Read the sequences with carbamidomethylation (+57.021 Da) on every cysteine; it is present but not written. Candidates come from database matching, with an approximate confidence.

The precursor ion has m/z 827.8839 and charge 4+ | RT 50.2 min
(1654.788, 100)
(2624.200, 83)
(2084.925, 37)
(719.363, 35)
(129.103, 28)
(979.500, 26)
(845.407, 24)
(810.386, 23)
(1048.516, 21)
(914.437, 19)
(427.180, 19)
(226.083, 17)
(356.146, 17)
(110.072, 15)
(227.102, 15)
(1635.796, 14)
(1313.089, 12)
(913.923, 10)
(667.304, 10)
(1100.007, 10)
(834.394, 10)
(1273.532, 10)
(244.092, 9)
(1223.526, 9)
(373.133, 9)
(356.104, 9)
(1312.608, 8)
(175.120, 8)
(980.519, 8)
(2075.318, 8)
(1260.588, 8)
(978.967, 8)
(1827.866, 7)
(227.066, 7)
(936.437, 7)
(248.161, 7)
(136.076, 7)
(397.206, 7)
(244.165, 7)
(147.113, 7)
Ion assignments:
y23 2624.200
y18 2084.925
y6 719.363
y15^2 845.407
y9 1048.516
int APEE 427.180
b2-H2O 226.083
int PEE 356.146
imm(H) 110.072
int PE 227.102
y16^2 913.923
b6-H2O 667.304
y7 834.394
b2 244.092
b3 373.133
b3-NH3 356.104
y23^2 1312.608
y1 175.120
y11 1260.588
b2-NH3 227.066
Candidate peptides:
1. QDELQAPEEAIEEHGDRTPDTIDTEVSQR 0.90
Calculated monoisotopic mass: 3307.5077 Da | Precursor mass error: -0.3 ppm | Backbone bonds with an ion: 11 of 28 | Protein match: Uncharacterized protein LOC726307 isoform X1 (LOC726307, A0A7M7LSB5) | Residues: 350-378

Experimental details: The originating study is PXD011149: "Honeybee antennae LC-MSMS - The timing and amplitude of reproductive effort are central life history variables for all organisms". Source species: Apis mellifera. enzyme=trypsin. Mass spectrometer: Q Exactive.